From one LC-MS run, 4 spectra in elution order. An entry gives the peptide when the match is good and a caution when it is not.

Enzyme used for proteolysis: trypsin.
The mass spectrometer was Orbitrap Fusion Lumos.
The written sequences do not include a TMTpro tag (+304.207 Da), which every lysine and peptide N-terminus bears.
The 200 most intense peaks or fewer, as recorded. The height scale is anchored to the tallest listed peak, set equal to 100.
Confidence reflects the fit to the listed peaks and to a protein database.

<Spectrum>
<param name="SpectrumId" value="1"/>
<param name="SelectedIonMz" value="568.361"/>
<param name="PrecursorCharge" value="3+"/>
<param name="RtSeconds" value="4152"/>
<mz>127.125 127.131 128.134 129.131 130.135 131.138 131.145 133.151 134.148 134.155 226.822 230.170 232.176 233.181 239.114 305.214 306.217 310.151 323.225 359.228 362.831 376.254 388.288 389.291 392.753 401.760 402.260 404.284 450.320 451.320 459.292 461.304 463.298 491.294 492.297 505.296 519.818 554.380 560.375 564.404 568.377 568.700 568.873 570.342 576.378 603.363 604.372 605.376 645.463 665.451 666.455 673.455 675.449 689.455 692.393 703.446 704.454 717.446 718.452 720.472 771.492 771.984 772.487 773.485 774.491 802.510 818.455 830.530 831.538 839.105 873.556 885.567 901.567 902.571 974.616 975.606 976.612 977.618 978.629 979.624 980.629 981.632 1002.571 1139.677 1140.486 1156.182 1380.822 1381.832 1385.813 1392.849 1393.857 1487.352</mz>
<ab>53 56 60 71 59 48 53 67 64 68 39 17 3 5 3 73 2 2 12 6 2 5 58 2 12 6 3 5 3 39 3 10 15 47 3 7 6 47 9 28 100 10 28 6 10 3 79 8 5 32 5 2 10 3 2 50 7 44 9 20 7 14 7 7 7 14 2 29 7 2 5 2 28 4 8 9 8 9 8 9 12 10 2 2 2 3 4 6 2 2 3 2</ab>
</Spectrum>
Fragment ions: 451.32 -> y1, 564.40 -> y2, 665.45 -> y3, 802.51 -> y4, 401.76 -> y4^2, 873.56 -> y5, 376.25 -> b1, 505.30 -> b2, 717.45 -> b4, 830.53 -> b5, 901.57 -> b6, 519.82 -> b7^2, 1139.68 -> b8, 570.34 -> b8^2, 392.75 -> y4-H2O^2, 689.46 -> a4, 310.15 -> int AHT, 305.21 -> cleaved tag, 127.13 -> reporter, 127.13 -> reporter, 128.13 -> reporter, 129.13 -> reporter, 130.14 -> reporter, 131.14 -> reporter, 131.15 -> reporter, 133.15 -> reporter, 134.15 -> reporter, 134.16 -> reporter, 306.22 -> cleaved tag isotope, 402.26 -> y4^2 isotope, 666.46 -> y3 isotope, 718.45 -> b4 isotope, 831.54 -> b5 isotope, 902.57 -> b6 isotope
Candidate: AT[+27.9949]VILAHTIK (0.90)

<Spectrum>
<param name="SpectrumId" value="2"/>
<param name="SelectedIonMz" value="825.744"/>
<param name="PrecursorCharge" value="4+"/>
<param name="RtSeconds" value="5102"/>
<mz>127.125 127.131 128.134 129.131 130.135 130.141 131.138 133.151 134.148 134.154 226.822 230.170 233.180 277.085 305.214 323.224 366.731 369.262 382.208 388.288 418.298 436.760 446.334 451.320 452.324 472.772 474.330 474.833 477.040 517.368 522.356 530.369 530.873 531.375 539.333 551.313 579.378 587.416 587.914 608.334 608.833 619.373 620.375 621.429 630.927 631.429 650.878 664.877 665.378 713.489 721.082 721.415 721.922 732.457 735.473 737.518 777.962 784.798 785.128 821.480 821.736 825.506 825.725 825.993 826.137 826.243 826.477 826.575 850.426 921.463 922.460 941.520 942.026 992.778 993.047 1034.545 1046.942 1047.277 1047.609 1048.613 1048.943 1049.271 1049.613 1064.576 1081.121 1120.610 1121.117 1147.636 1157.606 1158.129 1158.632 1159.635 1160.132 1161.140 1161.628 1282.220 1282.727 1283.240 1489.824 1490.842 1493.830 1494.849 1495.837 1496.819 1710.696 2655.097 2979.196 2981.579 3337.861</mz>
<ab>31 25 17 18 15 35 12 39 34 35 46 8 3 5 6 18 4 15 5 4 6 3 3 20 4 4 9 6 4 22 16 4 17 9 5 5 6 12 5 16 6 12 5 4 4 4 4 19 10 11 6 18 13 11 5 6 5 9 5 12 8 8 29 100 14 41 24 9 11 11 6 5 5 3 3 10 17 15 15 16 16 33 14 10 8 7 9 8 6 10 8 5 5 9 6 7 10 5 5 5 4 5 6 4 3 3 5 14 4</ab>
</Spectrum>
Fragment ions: 451.32 -> y1, 522.36 -> y2, 621.43 -> y3, 735.47 -> y4, 941.52 -> y16^2, 1120.61 -> y20^2, 1282.22 -> y23^2, 737.52 -> b1, 369.26 -> b1^2, 474.33 -> b3^2, 530.87 -> b4^2, 587.42 -> b5^2, 630.93 -> b6^2, 821.48 -> precursor-NH3^4, 305.21 -> cleaved tag, 127.13 -> reporter, 127.13 -> reporter, 128.13 -> reporter, 129.13 -> reporter, 130.14 -> reporter, 130.14 -> reporter, 131.14 -> reporter, 133.15 -> reporter, 134.15 -> reporter, 134.15 -> reporter, 452.32 -> y1 isotope, 474.83 -> b3^2 isotope, 531.38 -> b4^2 isotope, 587.91 -> b5^2 isotope, 631.43 -> b6^2 isotope, 821.74 -> precursor-NH3^4 isotope, 942.03 -> y16^2 isotope, 1121.12 -> y20^2 isotope, 1282.73 -> y23^2 isotope, 1283.24 -> y23^2 2nd isotope
Candidate: KPLIISGTNAGSLEVIQAAANVAK, carrying a sodium ion in place of a proton (+21.982 Da) at an undetermined site (0.40) / other (0.60)

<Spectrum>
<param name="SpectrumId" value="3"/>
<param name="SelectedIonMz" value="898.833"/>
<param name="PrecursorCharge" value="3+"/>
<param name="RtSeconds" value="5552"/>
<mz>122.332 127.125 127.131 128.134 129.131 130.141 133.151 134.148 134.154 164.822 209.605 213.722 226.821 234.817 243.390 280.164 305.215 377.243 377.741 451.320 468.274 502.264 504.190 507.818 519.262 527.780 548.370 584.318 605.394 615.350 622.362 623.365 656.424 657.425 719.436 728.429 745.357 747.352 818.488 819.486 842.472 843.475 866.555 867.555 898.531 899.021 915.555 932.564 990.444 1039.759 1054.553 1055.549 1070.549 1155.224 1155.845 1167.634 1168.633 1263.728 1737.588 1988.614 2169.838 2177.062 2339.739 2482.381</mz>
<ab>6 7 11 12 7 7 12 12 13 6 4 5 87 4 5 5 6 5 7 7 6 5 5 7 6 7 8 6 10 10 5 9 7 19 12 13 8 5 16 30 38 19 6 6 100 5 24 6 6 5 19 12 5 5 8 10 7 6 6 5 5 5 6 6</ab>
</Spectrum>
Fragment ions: 451.32 -> y1, 548.37 -> y2, 605.39 -> y3, 719.44 -> y4, 915.56 -> y6, 468.27 -> b1, 615.35 -> b2, 728.43 -> b3, 842.47 -> b4, 1054.55 -> b6, 1167.63 -> b7, 305.22 -> cleaved tag, 127.13 -> reporter, 127.13 -> reporter, 128.13 -> reporter, 129.13 -> reporter, 130.14 -> reporter, 133.15 -> reporter, 134.15 -> reporter, 134.15 -> reporter, 843.48 -> b4 isotope, 1055.55 -> b6 isotope, 1168.63 -> b7 isotope
Candidate: YFLNPDLIYSFTPVNGPK via the M+1 peak (0.99)

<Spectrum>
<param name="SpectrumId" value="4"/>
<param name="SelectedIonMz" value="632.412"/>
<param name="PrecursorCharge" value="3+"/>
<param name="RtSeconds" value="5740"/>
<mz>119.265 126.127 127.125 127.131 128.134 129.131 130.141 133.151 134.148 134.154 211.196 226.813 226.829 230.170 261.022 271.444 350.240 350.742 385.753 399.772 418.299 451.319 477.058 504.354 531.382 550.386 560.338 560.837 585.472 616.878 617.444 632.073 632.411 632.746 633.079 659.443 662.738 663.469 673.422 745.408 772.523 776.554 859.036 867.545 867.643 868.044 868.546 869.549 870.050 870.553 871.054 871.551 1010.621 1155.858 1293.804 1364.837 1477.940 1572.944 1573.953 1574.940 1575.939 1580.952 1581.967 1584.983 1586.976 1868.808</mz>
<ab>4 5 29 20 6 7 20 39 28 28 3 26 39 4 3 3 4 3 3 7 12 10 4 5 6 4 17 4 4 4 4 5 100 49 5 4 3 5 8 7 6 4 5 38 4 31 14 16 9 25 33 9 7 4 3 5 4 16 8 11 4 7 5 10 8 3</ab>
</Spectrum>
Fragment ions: 451.32 -> y1, 550.39 -> y2, 663.47 -> y3, 776.55 -> y4, 1010.62 -> y6, 1293.80 -> y9, 1364.84 -> y10, 1477.94 -> y11, 418.30 -> b1, 531.38 -> b2, 659.44 -> b4, 772.52 -> b5, 632.41 -> precursor^3, 126.13 -> reporter, 127.13 -> reporter, 127.13 -> reporter, 128.13 -> reporter, 129.13 -> reporter, 130.14 -> reporter, 133.15 -> reporter, 134.15 -> reporter, 134.15 -> reporter, 632.75 -> precursor^3 isotope, 633.08 -> precursor^3 2nd isotope
Candidate: LIAGILPDLLVK plus a sodium ion in place of a proton (+21.982 Da), site not determined (0.90)